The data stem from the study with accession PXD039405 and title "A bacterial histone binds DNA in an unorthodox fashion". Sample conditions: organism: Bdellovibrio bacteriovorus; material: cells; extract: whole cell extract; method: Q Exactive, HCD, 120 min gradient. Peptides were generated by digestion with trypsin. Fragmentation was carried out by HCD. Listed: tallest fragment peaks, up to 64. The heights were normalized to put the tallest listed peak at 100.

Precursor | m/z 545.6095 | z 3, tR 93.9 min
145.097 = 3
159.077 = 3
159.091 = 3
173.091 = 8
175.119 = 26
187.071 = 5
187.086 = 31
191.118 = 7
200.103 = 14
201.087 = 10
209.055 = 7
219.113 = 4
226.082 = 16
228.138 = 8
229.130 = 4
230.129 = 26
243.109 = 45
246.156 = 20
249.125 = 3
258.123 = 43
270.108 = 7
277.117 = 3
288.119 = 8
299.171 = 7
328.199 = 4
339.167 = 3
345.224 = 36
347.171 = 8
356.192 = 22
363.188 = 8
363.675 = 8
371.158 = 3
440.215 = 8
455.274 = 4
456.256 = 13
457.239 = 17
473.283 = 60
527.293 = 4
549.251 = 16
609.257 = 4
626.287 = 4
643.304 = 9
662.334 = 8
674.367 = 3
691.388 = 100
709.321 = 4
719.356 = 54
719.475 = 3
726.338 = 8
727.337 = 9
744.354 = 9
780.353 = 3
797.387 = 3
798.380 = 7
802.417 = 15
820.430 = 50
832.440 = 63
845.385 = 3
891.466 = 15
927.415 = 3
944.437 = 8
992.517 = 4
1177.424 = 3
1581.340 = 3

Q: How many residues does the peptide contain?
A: 15 residues in total.

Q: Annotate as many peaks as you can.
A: 175.119 (y1 +R), 246.156 (y2 +A), 345.224 (y3 +V), 473.283 (y4 +Q), 691.388 (y6 +FA), 820.430 (y7 +E), 891.466 (y8 +A), 992.517 (y9 +T), 243.109 (b2 +NQ), 356.192 (b3 +L), 457.239 (b4 +T), 643.304 (b6 +GE), 744.354 (b7 +T), 944.437 (b9 +AE), 229.130 (y2-NH3), 455.274 (y4-H2O), 456.256 (y4-NH3), 527.293 (y5-NH3), 674.367 (y6-NH3), 802.417 (y7-H2O), 226.082 (b2-NH3), 339.167 (b3-NH3), 440.215 (b4-NH3), 726.338 (b7-H2O), 328.199 (a3), 145.097 (int. TA-CO), 159.077 (int. TG), 173.091 (int. TA), 187.071 (int. GE), 191.118 (int. FA-CO), 200.103 (int. AQ), 201.087 (int. AE), 219.113 (int. FA), 249.125 (int. EF-CO), 270.108 (int. TGE-H2O), 277.117 (int. EF), 288.119 (int. TGE), 299.171 (int. AQV), 347.171 (int. FAQ)

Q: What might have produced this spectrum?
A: NQLTGETAEFAQVAR
Reliability: 0.99

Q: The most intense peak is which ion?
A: m/z 691.388 is labelled y6, which refers to the last 6 residues (FAQVAR), charge 1+.

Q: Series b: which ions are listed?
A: b2, b3, b4, b6, b7 and b9.